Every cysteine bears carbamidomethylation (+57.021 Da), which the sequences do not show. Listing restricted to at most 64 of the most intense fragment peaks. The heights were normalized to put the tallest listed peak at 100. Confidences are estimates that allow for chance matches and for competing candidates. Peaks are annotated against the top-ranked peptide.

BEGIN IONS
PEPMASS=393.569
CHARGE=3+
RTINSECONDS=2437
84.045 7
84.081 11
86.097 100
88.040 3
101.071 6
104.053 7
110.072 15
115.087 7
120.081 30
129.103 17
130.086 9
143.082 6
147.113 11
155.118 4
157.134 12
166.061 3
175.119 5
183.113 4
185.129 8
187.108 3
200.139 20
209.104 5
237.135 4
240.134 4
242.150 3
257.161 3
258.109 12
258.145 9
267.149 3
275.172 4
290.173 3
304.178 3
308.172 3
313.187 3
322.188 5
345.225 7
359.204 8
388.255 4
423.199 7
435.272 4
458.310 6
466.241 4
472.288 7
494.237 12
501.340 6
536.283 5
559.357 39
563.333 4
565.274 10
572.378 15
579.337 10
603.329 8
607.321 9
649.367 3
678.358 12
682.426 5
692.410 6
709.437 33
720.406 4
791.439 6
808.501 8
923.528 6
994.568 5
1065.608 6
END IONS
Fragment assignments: y1 at 147.113, y2 at 275.172, y3 at 388.255, y4 at 501.340, y5 at 572.378, y6 at 709.437, y7 at 808.501, y8 at 923.528, y9 at 994.568, y10 at 1065.608, b2 at 185.129, b6 at 607.321, b7 at 678.358, b8 at 791.439, y1-H2O at 129.103, y1-NH3 at 130.086, y2-H2O at 257.161, y2-NH3 at 258.145, y6-NH3 at 692.410, a2 at 157.134, internal-AA-CO at 115.087, internal-AA at 143.082, internal-HA at 209.104, internal-VH at 237.135, internal-LQ at 242.150, internal-AAD at 258.109, internal-VHA at 308.172, internal-HAL at 322.188, internal-ADVH at 423.199, internal-HALL at 435.272, Imm-Q-NH3 at 84.045, Imm-K-NH3 at 84.081, Imm-L/I at 86.097, Imm-D at 88.040, Imm-Q at 101.071, Imm-H at 110.072
Shortlist:
1. IAADVHALLQK - firm, 99%
PTMs: none
Formula: C53H91N15O15
Matched intensity: 63%
Backbone bonds with an ion: 10 of 10
Observed mass: 1177.685 Da
Order taken from the database: none

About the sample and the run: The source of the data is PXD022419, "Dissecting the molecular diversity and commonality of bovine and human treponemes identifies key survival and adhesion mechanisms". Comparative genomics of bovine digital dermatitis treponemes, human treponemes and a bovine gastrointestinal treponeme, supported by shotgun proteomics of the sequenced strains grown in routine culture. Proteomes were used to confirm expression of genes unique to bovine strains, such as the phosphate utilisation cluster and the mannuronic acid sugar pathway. Conditions of this sample: organism: Treponema phagedenis; material: cell pellet. The digesting enzyme was trypsin. Acquisition was done on Q Exactive.